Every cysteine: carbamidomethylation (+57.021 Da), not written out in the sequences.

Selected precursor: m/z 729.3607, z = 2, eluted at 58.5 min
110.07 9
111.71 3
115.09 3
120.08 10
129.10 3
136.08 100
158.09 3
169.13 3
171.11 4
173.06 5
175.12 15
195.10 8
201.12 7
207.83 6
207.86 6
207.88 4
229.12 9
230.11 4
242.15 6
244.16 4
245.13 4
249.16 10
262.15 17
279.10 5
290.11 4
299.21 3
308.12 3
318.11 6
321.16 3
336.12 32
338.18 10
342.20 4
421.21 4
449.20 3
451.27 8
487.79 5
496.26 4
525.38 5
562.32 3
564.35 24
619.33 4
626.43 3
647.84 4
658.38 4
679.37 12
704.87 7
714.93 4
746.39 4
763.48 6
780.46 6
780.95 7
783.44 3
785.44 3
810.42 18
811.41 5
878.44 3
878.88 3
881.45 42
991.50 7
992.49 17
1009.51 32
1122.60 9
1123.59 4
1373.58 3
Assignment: GDYLQAMDLLYR
Estimated confidence: secure, 99%
Modifications: none
Formula: C65H100N16O20S
Theoretical neutral mass: 1456.7021 Da
Error: +3.3 ppm
Cleavages seen: 10 of 11
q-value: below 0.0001
Precursor neutral mass: 1456.707 Da
Order not shown by the fragments: G1-D2
Peak labels: {"imm. Y": 136.08, "y1-NH3": 158.09, "b2": 173.06, "y1": 175.12, "int DL-CO": 201.12, "int DL": 229.12, "int LQ": 242.15, "int DY": 279.10, "a3": 308.12, "b3-H2O": 318.11, "y2-NH3": 321.16, "b3": 336.12, "y2": 338.18, "int DLL": 342.20, "a4": 421.21, "b4": 449.20, "y3": 451.27, "y8-H2O(2+)": 496.26, "y4": 564.35, "y5": 679.37, "y6": 810.42, "y7": 881.45, "y8-H2O": 991.50, "y8-NH3": 992.49, "y8": 1009.51, "y9": 1122.60}

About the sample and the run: Peptides were generated by digestion with trypsin. Data were collected with HCD fragmentation on Q Exactive.